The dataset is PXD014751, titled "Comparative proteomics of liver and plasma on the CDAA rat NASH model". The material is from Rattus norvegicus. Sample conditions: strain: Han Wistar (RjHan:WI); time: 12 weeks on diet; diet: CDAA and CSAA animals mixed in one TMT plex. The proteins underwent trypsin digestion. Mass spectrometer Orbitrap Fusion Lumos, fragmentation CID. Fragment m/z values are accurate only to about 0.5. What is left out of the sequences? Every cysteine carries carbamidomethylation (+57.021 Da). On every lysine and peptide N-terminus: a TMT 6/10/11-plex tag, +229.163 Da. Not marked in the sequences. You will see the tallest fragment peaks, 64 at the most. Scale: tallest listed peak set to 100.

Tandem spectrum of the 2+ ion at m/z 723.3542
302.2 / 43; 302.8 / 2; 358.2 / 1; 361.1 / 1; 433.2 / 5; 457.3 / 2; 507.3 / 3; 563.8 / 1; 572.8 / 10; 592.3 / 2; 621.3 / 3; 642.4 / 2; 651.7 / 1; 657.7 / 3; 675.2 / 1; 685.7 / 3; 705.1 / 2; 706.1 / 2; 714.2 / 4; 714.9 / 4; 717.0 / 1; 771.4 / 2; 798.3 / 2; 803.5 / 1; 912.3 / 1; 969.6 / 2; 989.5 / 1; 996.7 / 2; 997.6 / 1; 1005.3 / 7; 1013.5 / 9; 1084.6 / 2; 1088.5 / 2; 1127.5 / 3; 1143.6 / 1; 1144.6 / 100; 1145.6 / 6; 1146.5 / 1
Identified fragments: 302.2 (y2); 433.2 (y3); 572.8 (b8(2+)); 714.2 (parent-H2O(2+)); 1013.5 (b7); 1127.5 (b8-NH3); 1144.6 (b8); 1145.6 (b8 iso1)
Best match: QVGQENQMPW - 99%
Chemical formula: C60[13C]4H97N16[15N]O19S; Mass error: -2.3 ppm; Cleavages seen: 2 of 9; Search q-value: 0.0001; Protein match: Maleylacetoacetate isomerase (Gstz1, P57113); Residues: 121-130; Measured neutral mass: 1444.694 Da; Termini: one end was not made by the enzyme; Residues whose order the peaks leave open: Q1-Q7, P9-W10